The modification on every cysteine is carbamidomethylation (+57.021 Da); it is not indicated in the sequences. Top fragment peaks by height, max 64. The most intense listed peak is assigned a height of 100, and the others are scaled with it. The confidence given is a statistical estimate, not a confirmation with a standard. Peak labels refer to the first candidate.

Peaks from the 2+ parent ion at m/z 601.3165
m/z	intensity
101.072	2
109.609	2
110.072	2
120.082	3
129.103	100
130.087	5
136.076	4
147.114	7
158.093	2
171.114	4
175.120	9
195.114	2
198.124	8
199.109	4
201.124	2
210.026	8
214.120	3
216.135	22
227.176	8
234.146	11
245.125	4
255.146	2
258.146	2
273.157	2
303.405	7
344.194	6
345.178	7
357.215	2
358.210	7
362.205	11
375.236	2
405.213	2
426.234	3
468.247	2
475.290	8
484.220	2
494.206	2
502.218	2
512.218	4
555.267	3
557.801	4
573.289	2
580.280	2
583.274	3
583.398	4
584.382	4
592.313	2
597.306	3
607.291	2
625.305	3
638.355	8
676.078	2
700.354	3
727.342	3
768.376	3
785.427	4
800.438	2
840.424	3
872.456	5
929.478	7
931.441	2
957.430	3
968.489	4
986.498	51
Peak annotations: 147.11 = y1+ +K; 234.15 = y2+ +S; 362.21 = y3+ +Q; 475.29 = y4+ +I; 638.36 = y5+ +Y; 785.43 = y6+ +F; 872.46 = y7+ +S; 929.48 = y8+ +G; 986.50 = y9+ +G; 557.80 = y10++ +K; 216.14 = b2+ +SK; 273.16 = b3+ +G; 727.34 = b7+; 840.42 = b8+ +I; 968.49 = b9+ +Q; 129.10 = y1-H2O+; 130.09 = y1-NH3+; 344.19 = y3-H2O+; 345.18 = y3-NH3+; 198.12 = b2-H2O+; 199.11 = b2-NH3+; 255.15 = b3-H2O+; 592.31 = p-H2O++; 405.21 = internal YIQ; 101.07 = Imm-Q; 120.08 = Imm-F; 136.08 = Imm-Y
Matches:
- SKGGSFYIQSK - 99%
PTMs: none | Monoisotopic mass: 1200.6139 Da | Error: +3.8 ppm | Explained intensity: 71% | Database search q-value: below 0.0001 | From protein: Mitochondrial import inner membrane translocase subunit Tim16 (blp, Q9VF08) | Location: 90-100 | Protein's organism: Drosophila melanogaster | Precursor neutral mass: 1200.618 Da

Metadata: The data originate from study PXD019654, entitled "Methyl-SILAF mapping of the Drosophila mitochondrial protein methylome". The sample comes from Drosophila melanogaster. Enzymatic digestion was performed using trypsin. Tandem mass spectra were obtained by HCD.